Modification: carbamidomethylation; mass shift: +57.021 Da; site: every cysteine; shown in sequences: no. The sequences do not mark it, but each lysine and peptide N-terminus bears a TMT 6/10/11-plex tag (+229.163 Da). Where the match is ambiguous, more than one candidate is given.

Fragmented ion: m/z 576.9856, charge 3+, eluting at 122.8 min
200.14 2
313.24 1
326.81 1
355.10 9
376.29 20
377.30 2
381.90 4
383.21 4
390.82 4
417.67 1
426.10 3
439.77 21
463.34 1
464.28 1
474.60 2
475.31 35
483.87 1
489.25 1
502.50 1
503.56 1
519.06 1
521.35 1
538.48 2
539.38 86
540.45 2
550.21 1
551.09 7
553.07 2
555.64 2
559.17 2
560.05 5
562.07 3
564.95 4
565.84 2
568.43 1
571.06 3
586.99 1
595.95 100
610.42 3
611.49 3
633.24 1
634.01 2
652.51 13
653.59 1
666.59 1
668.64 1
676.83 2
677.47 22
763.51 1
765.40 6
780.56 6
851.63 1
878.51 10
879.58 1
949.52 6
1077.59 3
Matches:
1. EAM(+15.99)MGLAQLYK (uncertain, 50%)
2. EAMM(+15.99)GLAQIYK (outside chance, 30%)
3. EAMM(+15.99)GLAQLYK (outside chance, 20%)
Neutral mass: 1727.935 Da
Peak assignments, assuming the first:
355.10	b4^2
376.29	y1
377.30	y1+i
383.21	b5^2
390.82	y4^2
439.77	b6^2
475.31	b7^2
539.38	y2
540.45	y2+i
571.06	parent-H2O^3
595.95	b9^2
652.51	y3
653.59	y3+i
677.47	b10^2
765.40	b5
780.56	y4
878.51	b6
879.58	b6+i
949.52	b7
1077.59	b8

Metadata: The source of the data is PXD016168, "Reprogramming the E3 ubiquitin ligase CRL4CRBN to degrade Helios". The biological source of the sample is Homo sapiens. Sample details: run type: fraction series; strain: Jurkat; material: cells; health: T-cell acute lymphoblastic leukemia cell line; time: 4 hours; tmt channels: vehicle (DMSO) x3, ALV1 1 µM, ALV2 1 µM; fraction: 12. Proteins were cut into peptides with trypsin. Instrument used: Orbitrap Fusion Lumos. Fragmentation used: CID. Fragment m/z values are accurate only to about 0.5.